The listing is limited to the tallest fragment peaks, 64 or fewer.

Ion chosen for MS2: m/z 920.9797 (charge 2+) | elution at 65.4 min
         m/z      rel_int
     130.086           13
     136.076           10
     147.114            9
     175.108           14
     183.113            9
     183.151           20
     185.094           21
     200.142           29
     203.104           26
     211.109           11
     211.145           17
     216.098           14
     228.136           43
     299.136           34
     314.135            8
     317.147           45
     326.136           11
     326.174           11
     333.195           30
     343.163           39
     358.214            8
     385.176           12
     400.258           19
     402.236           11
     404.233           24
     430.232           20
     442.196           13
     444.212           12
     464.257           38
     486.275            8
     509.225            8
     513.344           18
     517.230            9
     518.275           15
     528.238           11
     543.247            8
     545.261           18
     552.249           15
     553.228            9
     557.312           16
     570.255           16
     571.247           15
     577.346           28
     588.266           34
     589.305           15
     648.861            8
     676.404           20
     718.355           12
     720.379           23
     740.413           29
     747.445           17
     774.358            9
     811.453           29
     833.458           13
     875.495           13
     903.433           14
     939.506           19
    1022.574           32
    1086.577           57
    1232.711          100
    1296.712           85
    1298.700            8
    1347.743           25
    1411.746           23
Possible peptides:
  TTNLDPIFQAYIGM(ox)LK | confident
Formula: C84H133N19O25S
Share of listed intensity explained: 65%
Protein: Keratin, type II cytoskeletal 2 epidermal (Krt2, Q3TTY5)
Location: 243-258
Species: Mus musculus
Neutral mass: 1839.945 Da
Order taken from the database: P6-I7, G13-L15
Peak assignments:
ion	m/z
y1	147.11
y4	464.26
y5	577.35
y6	740.41
y7	811.45
y8	939.51
y9	1086.58
y11	1296.71
y11²⁺	648.86
y12	1411.75
b2	203.10
b3	317.15
b4	430.23
b5	545.26
y1-NH3	130.09
y4-CH4SO	400.26
y5-CH4SO	513.34
y7-CH4SO	747.45
y9-CH4SO	1022.57
y11-CH4SO	1232.71
y12-CH4SO	1347.74
b2-H2O	185.09
b3-H2O	299.14
b5-NH3	528.24
a2	175.11
a4	402.24
int LDP	326.17
int NLD	343.16
int PIF	358.21
int TNLD	444.21
int PIFQ	486.28
int PIFQA	557.31
int PIFQAY	720.38
Y immonium	136.08

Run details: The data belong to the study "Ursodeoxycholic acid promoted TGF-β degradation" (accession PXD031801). The sample comes from Mus musculus. Conditions of this sample: strain: HEK293T; material: immunoprecipitate from cells. Protein digestion was performed with trypsin. Fragmentation by HCD; spectra measured on Orbitrap Fusion Lumos.